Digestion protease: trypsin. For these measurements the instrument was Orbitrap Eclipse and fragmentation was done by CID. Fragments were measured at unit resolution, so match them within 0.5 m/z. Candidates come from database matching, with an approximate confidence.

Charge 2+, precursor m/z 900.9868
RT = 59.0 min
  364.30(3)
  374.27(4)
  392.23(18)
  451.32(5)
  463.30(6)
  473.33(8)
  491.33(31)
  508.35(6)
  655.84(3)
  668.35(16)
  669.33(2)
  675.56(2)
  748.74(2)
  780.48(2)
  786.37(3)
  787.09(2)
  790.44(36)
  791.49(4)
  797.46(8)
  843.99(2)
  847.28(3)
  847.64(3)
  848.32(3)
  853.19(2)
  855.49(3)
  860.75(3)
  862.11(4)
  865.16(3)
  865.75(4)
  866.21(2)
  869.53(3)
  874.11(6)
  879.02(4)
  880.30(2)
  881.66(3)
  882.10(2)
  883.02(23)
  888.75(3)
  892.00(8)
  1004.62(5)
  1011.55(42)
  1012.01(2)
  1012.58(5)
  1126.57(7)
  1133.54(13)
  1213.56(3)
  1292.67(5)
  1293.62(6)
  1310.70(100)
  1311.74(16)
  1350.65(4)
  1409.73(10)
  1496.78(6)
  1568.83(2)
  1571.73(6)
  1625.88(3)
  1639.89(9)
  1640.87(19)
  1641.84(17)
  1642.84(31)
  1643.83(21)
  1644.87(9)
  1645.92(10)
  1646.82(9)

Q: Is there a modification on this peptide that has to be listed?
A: Affirmative: a TMTpro tag on the N-terminus, carbamidomethylation on C9 and a TMTpro tag on K11.

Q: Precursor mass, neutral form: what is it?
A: 1799.959 Da. Working: subtract the proton mass 1.00728 from the m/z, then multiply by 2.

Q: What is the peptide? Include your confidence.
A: [TMTpro]-SVPSDLTEC[Carbamidomethyl]GK[TMTpro] (prob. 0.99)

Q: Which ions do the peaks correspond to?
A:
- y9, 1310.70
- y6, 1011.55
- b5, 790.44
- b2, 491.33
- b1, 392.23
- y3, 668.35
- y9 isotope, 1311.74
- b8, 1133.54
- y10, 1409.73
- precursor-H2O++, 892.00
- b2-H2O, 473.33
- y4, 797.46
- y7, 1126.57
- y2, 508.35
- a2, 463.30
- b7, 1004.62
- y1, 451.32
- y9-H2O, 1292.67
- b10, 1350.65
- b5 isotope, 791.49
- a1, 364.30
- y9++, 655.84
- y8, 1213.56
- y4-NH3, 780.48
- y3 isotope, 669.33

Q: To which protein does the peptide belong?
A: Tat pathway signal sequence domain protein (KY5_6312, A0A291QHP4), residues 205 to 215.

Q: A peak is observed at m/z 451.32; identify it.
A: At m/z 451.32: y1, corresponding to the last residue (K), charge 1+.